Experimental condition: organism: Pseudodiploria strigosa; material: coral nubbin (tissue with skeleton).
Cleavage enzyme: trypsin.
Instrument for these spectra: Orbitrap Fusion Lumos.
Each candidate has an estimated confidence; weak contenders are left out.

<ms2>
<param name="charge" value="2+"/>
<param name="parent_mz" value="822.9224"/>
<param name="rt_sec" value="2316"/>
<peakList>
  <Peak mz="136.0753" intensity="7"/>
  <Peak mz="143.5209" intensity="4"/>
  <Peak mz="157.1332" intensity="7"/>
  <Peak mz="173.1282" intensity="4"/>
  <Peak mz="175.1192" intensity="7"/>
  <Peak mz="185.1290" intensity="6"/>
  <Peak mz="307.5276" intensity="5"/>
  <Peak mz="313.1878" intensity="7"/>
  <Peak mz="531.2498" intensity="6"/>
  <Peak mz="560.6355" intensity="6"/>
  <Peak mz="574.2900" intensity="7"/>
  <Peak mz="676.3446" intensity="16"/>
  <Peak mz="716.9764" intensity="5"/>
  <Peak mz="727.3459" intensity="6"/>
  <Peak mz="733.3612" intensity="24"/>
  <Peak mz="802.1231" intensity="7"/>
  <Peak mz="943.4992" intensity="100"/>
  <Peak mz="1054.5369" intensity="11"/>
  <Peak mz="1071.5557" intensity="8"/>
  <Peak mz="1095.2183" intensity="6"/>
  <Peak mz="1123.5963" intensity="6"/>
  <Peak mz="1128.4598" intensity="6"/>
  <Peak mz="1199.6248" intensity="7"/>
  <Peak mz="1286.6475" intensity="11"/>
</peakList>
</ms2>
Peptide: ALSSSQQPLGPGEAFR
Est. probability: 0.99
Other contenders: n/a
Mods: none
Formula: C71H113N21O24
Calculated monoisotopic mass: 1643.8267 Da
Precursor mass error: +2.1 ppm
Bonds covered: 9 of 15
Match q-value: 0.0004
Residues whose order the peaks leave open: A1-L2, P8-L9, P11-G12, E13-F15
Annotation: 157.1332 -> a2, 175.1192 -> y1, 185.1290 -> b2, 574.2900 -> b6, 676.3446 -> y6, 733.3612 -> y7, 943.4992 -> y9, 1054.5369 -> y10-NH3, 1071.5557 -> y10, 1123.5963 -> b12, 1199.6248 -> y11, 1286.6475 -> y12